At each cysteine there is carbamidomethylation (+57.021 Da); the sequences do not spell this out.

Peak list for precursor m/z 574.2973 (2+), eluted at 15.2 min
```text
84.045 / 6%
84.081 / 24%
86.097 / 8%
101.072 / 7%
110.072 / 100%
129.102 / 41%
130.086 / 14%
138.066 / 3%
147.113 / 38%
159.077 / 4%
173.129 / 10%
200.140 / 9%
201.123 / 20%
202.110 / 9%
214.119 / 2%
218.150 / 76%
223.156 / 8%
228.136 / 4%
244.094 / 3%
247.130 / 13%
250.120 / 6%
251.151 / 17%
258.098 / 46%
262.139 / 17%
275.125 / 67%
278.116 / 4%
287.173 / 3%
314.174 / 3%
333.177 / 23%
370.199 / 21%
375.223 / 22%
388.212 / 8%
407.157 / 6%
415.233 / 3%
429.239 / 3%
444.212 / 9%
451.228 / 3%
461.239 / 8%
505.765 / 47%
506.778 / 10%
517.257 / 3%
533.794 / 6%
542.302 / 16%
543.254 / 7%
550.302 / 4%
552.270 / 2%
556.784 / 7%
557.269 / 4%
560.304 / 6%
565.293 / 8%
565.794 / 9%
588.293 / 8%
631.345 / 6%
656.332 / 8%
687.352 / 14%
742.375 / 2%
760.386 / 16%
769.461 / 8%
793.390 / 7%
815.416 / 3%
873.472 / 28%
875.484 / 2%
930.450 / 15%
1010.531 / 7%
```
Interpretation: HHLEAVQN[Deamidated]AK
Match probability: 0.99
Modified residues: deamidation on N8 | Formula: C49H78N16O16 | Theoretical neutral mass: 1146.5782 Da | Precursor mass error: +1.6 ppm | Organism: Homo sapiens | Residues the ladder does not order: none
Identified fragments:
```text
84.045 / 6% = imm E-H2O
84.081 / 24% = imm K-NH3
86.097 / 8% = imm L/I
101.072 / 7% = imm Q
110.072 / 100% = imm H
129.102 / 41% = y1-H2O
130.086 / 14% = y1-NH3
138.066 / 3% = ?
147.113 / 38% = y1
159.077 / 4% = ?
173.129 / 10% = ?
200.140 / 9% = y2-H2O
201.123 / 20% = y2-NH3
202.110 / 9% = ?
214.119 / 2% = ?
218.150 / 76% = y2
223.156 / 8% = HL-CO internal
228.136 / 4% = VQ internal
244.094 / 3% = QN[Deamidated] internal
247.130 / 13% = a2
250.120 / 6% = ?
251.151 / 17% = HL internal
258.098 / 46% = ?
262.139 / 17% = ?
275.125 / 67% = b2
278.116 / 4% = ?
287.173 / 3% = ?
314.174 / 3% = LEA internal
333.177 / 23% = y3
370.199 / 21% = b3-H2O
375.223 / 22% = ?
388.212 / 8% = b3
407.157 / 6% = ?
415.233 / 3% = ?
429.239 / 3% = ?
444.212 / 9% = y4-NH3
451.228 / 3% = ?
461.239 / 8% = y4
505.765 / 47% = y9++
506.778 / 10% = ?
517.257 / 3% = b4
533.794 / 6% = ?
542.302 / 16% = ?
543.254 / 7% = ?
550.302 / 4% = ?
552.270 / 2% = ?
556.784 / 7% = ?
557.269 / 4% = ?
560.304 / 6% = y5
565.293 / 8% = prec-H2O++
565.794 / 9% = prec-NH3++
588.293 / 8% = b5
631.345 / 6% = y6
656.332 / 8% = ?
687.352 / 14% = b6
742.375 / 2% = y7-H2O
760.386 / 16% = y7
769.461 / 8% = ?
793.390 / 7% = ?
815.416 / 3% = b7
873.472 / 28% = y8
875.484 / 2% = ?
930.450 / 15% = b8
1010.531 / 7% = y9
```

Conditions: The sample derives from Homo sapiens. Sample details: material: peripheral blood mononuclear cell nuclear extract; treatment: none (nuclear proteome); extract: nuclear extract, FASP digest; method: label-free, SAX fractionation; fraction: SAX pH 11. enzyme=trypsin. The data were collected using HCD fragmentation.